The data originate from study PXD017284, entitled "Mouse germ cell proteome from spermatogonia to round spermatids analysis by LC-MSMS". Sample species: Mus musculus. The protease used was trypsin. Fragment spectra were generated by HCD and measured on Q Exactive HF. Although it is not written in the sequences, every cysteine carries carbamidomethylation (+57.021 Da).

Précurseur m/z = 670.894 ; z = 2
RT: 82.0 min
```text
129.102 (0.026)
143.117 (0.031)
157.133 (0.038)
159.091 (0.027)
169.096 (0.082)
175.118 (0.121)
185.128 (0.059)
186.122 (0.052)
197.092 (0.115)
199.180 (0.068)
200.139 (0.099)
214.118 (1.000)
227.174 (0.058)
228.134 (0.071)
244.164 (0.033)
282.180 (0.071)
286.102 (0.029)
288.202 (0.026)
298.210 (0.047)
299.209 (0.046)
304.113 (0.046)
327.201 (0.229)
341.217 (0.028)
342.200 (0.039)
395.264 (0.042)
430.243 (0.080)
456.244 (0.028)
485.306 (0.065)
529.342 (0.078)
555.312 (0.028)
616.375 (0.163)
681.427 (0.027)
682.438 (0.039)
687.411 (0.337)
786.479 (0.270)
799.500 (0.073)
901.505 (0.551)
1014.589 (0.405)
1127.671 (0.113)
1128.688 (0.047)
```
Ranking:
  VNILDVASGALLR - 99%
Calculated mass: 1339.7823 Da | Matched intensity: 85% | Cleavages seen: 9 of 12 | Taxon: Mus musculus | Neutral mass: 1339.773 Da | Order not shown by the fragments: V1-N2, G9-L11
Fragment assignments: 214.118 b2; 901.505 y9; 1014.589 y10; 687.411 y7; 786.479 y8; 327.201 b3; 616.375 y6; 175.118 y1; 197.092 b2-NH3; 1127.671 y11; 200.139 int. NI-CO; 529.342 y5; 228.134 int. NI; 199.180 int. IL-CO; 185.128 int. AL; 227.174 int. IL; 186.122 a2; 298.210 int. ALL; 299.209 a3; 342.200 int. ILD; 157.133 int. AL-CO; 555.312 b5; 456.244 int. NILD; 341.217 int. NIL; 288.202 y2